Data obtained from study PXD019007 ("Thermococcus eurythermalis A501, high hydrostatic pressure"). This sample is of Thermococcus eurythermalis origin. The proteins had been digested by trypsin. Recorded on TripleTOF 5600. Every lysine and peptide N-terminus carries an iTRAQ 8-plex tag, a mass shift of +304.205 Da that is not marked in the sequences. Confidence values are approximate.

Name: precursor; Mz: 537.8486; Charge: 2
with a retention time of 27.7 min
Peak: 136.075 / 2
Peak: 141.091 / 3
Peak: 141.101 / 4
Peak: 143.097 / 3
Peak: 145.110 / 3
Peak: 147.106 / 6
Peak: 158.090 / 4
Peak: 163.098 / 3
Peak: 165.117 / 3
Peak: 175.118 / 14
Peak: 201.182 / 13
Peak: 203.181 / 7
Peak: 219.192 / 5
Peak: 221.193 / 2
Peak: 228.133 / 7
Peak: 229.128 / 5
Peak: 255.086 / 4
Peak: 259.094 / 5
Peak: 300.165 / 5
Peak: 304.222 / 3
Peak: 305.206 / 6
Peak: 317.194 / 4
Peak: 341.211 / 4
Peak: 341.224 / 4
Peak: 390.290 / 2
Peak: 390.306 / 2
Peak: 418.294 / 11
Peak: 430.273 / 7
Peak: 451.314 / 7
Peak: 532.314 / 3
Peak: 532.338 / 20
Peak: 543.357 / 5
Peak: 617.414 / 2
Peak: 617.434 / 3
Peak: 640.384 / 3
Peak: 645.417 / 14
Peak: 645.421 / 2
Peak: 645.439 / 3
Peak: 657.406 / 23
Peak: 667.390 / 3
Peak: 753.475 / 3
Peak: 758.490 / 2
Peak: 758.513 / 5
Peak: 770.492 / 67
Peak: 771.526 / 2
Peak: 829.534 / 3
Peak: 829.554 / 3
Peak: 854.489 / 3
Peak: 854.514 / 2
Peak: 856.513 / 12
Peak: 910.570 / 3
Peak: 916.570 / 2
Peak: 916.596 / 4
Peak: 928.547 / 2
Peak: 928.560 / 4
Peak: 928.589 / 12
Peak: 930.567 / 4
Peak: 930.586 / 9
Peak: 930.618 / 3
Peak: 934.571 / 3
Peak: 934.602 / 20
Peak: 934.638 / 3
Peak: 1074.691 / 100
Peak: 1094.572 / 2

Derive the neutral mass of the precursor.
1073.683 Da, found by subtracting 1.00728 from the m/z and multiplying the difference by 2.

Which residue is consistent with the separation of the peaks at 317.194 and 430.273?
Spacing 113.079 -> leucine or isoleucine (L/I), residue mass 113.084.

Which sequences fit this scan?
LNILAAR
Confidence: 0.99

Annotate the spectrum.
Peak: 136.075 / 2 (?)
Peak: 141.091 / 3 (?)
Peak: 141.101 / 4 (?)
Peak: 143.097 / 3 (?)
Peak: 145.110 / 3 (?)
Peak: 147.106 / 6 (?)
Peak: 158.090 / 4 (y1-NH3+)
Peak: 163.098 / 3 (?)
Peak: 165.117 / 3 (?)
Peak: 175.118 / 14 (y1+)
Peak: 201.182 / 13 (?)
Peak: 203.181 / 7 (?)
Peak: 219.192 / 5 (?)
Peak: 221.193 / 2 (?)
Peak: 228.133 / 7 (?)
Peak: 229.128 / 5 (y2-NH3+)
Peak: 255.086 / 4 (?)
Peak: 259.094 / 5 (?)
Peak: 300.165 / 5 (y3-NH3+)
Peak: 304.222 / 3 (?)
Peak: 305.206 / 6 (?)
Peak: 317.194 / 4 (y3+)
Peak: 341.211 / 4 (?)
Peak: 341.224 / 4 (?)
Peak: 390.290 / 2 (?)
Peak: 390.306 / 2 (a1+)
Peak: 418.294 / 11 (b1+)
Peak: 430.273 / 7 (y4+)
Peak: 451.314 / 7 (?)
Peak: 532.314 / 3 (?)
Peak: 532.338 / 20 (b2+)
Peak: 543.357 / 5 (y5+)
Peak: 617.414 / 2 (?)
Peak: 617.434 / 3 (a3+)
Peak: 640.384 / 3 (y6-NH3+)
Peak: 645.417 / 14 (?)
Peak: 645.421 / 2 (b3+)
Peak: 645.439 / 3 (?)
Peak: 657.406 / 23 (y6+)
Peak: 667.390 / 3 (?)
Peak: 753.475 / 3 (?)
Peak: 758.490 / 2 (?)
Peak: 758.513 / 5 (b4+)
Peak: 770.492 / 67 (?)
Peak: 771.526 / 2 (?)
Peak: 829.534 / 3 (?)
Peak: 829.554 / 3 (b5+)
Peak: 854.489 / 3 (?)
Peak: 854.514 / 2 (?)
Peak: 856.513 / 12 (?)
Peak: 910.570 / 3 (?)
Peak: 916.570 / 2 (?)
Peak: 916.596 / 4 (?)
Peak: 928.547 / 2 (?)
Peak: 928.560 / 4 (?)
Peak: 928.589 / 12 (?)
Peak: 930.567 / 4 (?)
Peak: 930.586 / 9 (?)
Peak: 930.618 / 3 (?)
Peak: 934.571 / 3 (?)
Peak: 934.602 / 20 (?)
Peak: 934.638 / 3 (?)
Peak: 1074.691 / 100 (parent+)
Peak: 1094.572 / 2 (?)

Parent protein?
Thermosome subunit (TEU_07875, A0A097QUV3), residues 27 to 33 (not unique: other genes encoding it, 1).

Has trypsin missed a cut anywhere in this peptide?
None were missed.

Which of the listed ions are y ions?
y1, y3, y4, y5 and y6.

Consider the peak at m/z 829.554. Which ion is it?
m/z 829.554 is identified as b5+, representing the first 5 residues (LNILA), charge 1+.